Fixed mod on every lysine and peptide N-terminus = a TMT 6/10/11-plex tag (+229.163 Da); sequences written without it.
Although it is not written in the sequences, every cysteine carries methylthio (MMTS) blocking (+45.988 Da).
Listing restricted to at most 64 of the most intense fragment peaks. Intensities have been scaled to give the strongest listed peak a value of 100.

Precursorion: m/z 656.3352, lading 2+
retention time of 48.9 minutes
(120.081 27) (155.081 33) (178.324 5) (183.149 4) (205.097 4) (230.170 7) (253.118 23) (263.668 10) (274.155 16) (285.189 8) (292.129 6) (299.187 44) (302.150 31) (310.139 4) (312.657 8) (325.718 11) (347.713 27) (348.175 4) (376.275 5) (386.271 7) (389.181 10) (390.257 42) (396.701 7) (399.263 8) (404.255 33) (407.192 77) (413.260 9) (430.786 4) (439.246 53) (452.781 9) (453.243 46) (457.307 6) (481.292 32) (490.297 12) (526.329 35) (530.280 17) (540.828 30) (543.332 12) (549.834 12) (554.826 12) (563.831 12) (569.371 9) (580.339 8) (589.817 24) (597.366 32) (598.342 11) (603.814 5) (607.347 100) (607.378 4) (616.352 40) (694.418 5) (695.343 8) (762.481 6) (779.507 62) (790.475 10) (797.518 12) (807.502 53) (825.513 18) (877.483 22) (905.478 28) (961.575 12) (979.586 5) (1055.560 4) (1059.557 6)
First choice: RAS(+79.97)APLPGFS (near certain)
Mass error: -2.2 ppm
Share of listed intensity explained: 58%
Bonds covered: 8 of 9
Protein match: Heat shock protein beta-6 (Hspb6, Q5EBG6)
Species: Mus musculus
Neutral mass: 1310.656 Da
Cleavage: one end was not made by the enzyme
Assigned peaks:
120.081 imm(F)
155.081 int(PG)
205.097 int(GF)
230.170 intact tag
253.118 y2
292.129 y3-18
302.150 int(PGF)
310.139 y3
347.713 b5-98^2
386.271 b1
389.181 y4-18
396.701 b5^2
404.255 b6-98^2
407.192 y4
452.781 b7-98^2
453.243 b6^2
457.307 b2
481.292 b8-98^2
526.329 b3-98
530.280 b8^2
554.826 b9-98^2
597.366 b4-98
603.814 b9^2
607.347 parent-98^2
694.418 b5-98
695.343 b4
807.502 b6-98
877.483 a6
905.478 b6
961.575 b8-98
1059.557 b8

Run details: Sample species: Mus musculus. Recorded for this sample: strain: C57BL/6J; material: quadriceps muscle; extract: TiO2 phosphopeptide enrichment (acetyl-lysine flow-through); sex: female; mixed groups: young, aged, aged + Corylin, pooled reference. The enzyme used for digestion was trypsin. Instrument = Orbitrap Fusion Lumos.